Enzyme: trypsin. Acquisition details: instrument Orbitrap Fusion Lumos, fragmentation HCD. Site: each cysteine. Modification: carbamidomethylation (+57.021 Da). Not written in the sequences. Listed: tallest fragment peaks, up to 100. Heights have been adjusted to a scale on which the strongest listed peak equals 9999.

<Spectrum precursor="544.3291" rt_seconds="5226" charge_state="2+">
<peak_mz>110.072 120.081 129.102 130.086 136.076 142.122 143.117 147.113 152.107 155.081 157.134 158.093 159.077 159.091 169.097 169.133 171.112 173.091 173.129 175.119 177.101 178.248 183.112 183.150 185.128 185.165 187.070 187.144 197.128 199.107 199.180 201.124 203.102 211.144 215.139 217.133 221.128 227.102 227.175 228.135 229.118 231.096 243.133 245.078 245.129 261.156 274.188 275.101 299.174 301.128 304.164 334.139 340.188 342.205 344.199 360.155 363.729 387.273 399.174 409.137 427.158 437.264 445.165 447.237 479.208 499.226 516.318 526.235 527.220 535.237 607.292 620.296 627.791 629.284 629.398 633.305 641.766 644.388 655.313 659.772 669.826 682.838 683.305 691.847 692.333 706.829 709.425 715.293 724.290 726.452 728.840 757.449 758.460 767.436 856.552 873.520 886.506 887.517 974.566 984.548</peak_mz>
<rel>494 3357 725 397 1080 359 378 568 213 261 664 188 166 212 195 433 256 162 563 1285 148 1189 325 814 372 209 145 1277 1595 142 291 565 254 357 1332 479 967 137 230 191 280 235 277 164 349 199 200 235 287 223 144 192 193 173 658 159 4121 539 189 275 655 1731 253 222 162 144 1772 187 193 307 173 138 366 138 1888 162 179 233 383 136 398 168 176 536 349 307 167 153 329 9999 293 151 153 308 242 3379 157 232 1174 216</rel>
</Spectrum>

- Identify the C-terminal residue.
  Arginine, R.

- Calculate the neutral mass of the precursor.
  From (m/z − 1.00728) × 2 we get 1086.644 Da.

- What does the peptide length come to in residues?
  It contains 9 residues.

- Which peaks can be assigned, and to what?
  175.12 = y1 +R, 274.19 = y2 +V, 387.27 = y3 +I, 516.32 = y4 +E, 629.40 = y5 +I, 726.45 = y6 +P, 363.73 = y6++, 873.52 = y7 +F, 437.26 = y7++, 974.57 = y8 +T, 215.14 = b2 +LT, 158.09 = y1-NH3, 709.43 = y6-NH3, 197.13 = b2-H2O, 344.20 = b3-H2O, 187.14 = a2, 183.15 = internal PI-CO, 211.14 = internal PI, 217.13 = internal FP-CO, 243.13 = internal IE, 245.13 = internal FP, 340.19 = internal PIE, 342.21 = internal EIV, 120.08 = imm(F)

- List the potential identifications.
  LTFPIEIVR
Confidence in the match: confident, 99%
Also possible: -

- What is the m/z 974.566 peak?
  m/z 974.566 is y8: the last 8 residues (TFPIEIVR), charge 1+.